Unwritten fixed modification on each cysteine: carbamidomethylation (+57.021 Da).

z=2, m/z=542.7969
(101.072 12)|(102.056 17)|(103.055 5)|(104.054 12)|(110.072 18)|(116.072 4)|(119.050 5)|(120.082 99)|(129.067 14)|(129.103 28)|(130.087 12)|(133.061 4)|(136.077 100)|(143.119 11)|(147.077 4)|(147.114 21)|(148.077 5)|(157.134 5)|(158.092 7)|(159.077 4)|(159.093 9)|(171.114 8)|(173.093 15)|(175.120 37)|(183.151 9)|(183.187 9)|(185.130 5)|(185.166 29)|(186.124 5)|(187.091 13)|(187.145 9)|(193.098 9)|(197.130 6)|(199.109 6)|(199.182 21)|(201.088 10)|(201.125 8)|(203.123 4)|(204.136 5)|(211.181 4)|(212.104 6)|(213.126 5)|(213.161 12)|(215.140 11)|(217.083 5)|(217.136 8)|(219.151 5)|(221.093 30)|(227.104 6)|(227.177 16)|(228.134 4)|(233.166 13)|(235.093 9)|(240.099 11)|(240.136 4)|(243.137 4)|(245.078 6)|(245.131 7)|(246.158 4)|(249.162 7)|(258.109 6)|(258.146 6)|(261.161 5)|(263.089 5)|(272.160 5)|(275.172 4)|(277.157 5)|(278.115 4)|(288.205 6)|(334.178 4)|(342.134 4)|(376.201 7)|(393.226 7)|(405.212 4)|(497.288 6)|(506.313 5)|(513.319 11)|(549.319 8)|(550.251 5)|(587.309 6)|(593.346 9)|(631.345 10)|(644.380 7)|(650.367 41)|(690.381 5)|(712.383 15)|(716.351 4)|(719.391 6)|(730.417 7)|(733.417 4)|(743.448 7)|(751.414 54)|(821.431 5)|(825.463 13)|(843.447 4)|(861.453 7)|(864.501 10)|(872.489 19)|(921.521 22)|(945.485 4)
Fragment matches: 136.077 Imm-Y, 120.082 Imm-F, 751.414 y7, 650.367 y6, 175.120 y1, 221.093 b2, 921.521 y9, 864.501 y8, 193.098 a2, 593.346 y5, 158.092 y1-NH3, 393.226 y3, 376.201 y3-NH3, 258.146 internal GSI, 821.431 b8-H2O, 506.313 y4, 272.160 internal GLT, 334.178 b3, 246.158 y2, 240.136 internal GSI-H2O
Top candidate: YGLTGSIFAR (confidence 99%)
Formula: C50H77N13O14
Theoretical neutral mass: 1083.5713 Da
Explained intensity: 40%
Protein: Multifunctional fusion protein (PUT2, Q5AK46)
Location: 507-516
Species: Candida albicans
Precursor neutral mass: 1083.579 Da

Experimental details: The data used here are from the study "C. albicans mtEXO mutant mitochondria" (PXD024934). Organism(s): Candida albicans. Isolated mitochondria; filter-aided sample preparation with trypsin digestion on 30 kDa spin filters; LC-MS/MS on an LTQ Orbitrap Elite. Conditions of this sample: material: isolated mitochondria; extract: FASP trypsin digest. The proteins had been digested by trypsin. The peptide ions were fragmented by HCD; the mass spectrometer was LTQ Orbitrap Elite.